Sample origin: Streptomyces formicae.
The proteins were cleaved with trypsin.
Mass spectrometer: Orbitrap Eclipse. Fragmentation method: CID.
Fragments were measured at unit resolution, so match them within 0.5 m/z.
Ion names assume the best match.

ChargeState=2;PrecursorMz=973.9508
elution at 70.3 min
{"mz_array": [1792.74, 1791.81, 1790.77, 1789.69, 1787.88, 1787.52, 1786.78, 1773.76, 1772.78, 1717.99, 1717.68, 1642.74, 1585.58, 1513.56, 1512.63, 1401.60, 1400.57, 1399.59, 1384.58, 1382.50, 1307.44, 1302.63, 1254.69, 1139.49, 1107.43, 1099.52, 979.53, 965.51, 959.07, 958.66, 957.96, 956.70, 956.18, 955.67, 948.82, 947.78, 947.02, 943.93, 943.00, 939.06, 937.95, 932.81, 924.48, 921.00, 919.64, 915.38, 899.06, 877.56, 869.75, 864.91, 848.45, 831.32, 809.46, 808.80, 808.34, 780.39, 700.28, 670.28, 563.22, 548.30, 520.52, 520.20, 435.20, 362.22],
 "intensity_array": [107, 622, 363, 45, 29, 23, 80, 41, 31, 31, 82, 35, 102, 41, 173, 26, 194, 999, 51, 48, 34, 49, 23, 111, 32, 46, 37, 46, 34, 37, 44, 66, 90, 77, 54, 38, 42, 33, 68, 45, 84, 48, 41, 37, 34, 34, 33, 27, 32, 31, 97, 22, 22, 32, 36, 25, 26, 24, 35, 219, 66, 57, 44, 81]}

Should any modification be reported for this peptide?
Yes, it has a TMTpro tag on the N-terminus and carbamidomethylation on C5.

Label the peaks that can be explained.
{"b1": 362.22, "y3": 435.20, "b2": 548.30, "y4": 563.22, "y11 2+": 700.28, "a4": 780.39, "b4": 808.34, "y7-NH3": 831.32, "y7": 848.45, "y8": 979.53, "b6": 1099.52, "y9": 1139.49, "y10": 1302.63, "y11-NH3": 1382.50, "b9": 1384.58, "y11": 1399.59, "y11 iso1": 1400.57, "b10": 1512.63, "b10 iso1": 1513.56, "y12": 1585.58, "b12": 1772.78, "b12 iso1": 1773.76}

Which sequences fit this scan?
#1 [TMTpro]-GWPYC[Carbamidomethyl]MGNNQPYR - 99%

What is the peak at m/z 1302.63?
The peak at m/z 1302.63 is the ion y10, which here means the last 10 residues (YCMGNNQPYR), charge 1+.

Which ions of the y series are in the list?
y3, y4, y7, y8, y9, y10, y11 and y12.